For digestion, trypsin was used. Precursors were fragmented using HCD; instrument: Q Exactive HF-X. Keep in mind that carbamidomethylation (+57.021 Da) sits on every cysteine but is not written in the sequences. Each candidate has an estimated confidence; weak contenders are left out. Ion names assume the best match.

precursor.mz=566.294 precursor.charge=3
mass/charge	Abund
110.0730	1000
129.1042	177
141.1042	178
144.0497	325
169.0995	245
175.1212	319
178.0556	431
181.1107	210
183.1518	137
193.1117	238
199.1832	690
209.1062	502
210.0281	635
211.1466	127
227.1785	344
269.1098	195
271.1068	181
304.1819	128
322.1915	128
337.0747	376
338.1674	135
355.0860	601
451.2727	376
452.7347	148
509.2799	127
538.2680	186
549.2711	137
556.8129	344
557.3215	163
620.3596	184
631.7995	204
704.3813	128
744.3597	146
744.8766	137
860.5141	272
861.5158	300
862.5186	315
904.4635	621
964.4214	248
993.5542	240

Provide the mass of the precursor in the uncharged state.
1695.860 Da, from (m/z − 1.00728) × 3.

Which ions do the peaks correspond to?
110.0730  imm. H
175.1212  y(1)
181.1107  a(2)
209.1062  b(2)
304.1819  b(3)-H2O
322.1915  b(3)
338.1674  y(5)^2+
538.2680  y(4)
620.3596  b(7)
631.7995  y(12)^2+
964.4214  y(8)

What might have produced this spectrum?
HALIGAGIDSSHAYER
Match probability: 99%